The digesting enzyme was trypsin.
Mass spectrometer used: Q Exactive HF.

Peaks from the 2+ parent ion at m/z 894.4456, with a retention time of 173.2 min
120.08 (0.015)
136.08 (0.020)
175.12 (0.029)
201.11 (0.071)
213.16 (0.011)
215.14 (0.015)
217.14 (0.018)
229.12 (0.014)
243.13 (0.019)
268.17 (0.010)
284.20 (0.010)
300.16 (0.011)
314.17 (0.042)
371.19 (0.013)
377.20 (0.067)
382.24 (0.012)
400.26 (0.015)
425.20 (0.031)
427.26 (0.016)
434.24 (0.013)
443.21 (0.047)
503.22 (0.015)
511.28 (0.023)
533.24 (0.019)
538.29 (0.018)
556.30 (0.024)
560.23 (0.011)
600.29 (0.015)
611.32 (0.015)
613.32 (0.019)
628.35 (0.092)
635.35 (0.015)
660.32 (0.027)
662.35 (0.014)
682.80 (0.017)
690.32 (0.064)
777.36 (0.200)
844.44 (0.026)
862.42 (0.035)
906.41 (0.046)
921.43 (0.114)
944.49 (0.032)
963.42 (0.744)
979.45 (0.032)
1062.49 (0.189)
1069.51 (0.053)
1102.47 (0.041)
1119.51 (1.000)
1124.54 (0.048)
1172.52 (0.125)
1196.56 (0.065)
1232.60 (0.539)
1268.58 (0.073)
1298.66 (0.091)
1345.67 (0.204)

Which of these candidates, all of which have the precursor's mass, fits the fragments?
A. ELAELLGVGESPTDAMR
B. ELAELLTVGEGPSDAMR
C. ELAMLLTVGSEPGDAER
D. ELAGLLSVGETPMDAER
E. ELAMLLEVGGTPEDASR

A, that is, ELAELLGVGESPTDAMR.

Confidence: 0.99
Identified fragments: 175.12 y(1); 377.20 y(3); 690.32 y(6); 777.36 y(7); 906.41 y(8); 963.42 y(9); 1062.49 y(10); 1119.51 y(11); 1232.60 y(12); 1345.67 y(13); 243.13 b(2); 314.17 b(3); 443.21 b(4); 556.30 b(5); 1102.47 y(11)-NH3; 425.20 b(4)-H2O; 538.29 b(5)-H2O; 215.14 a(2); 284.20 internal LLG; 427.26 internal LAEL
Probably mixed in: EVAAFAQFGSDLDASTR [z=2] - 229.12 b(2); 300.16 b(3); 371.19 b(4); 434.24 y(4); 662.35 y(6); 921.43 y(9); 1196.56 y(11)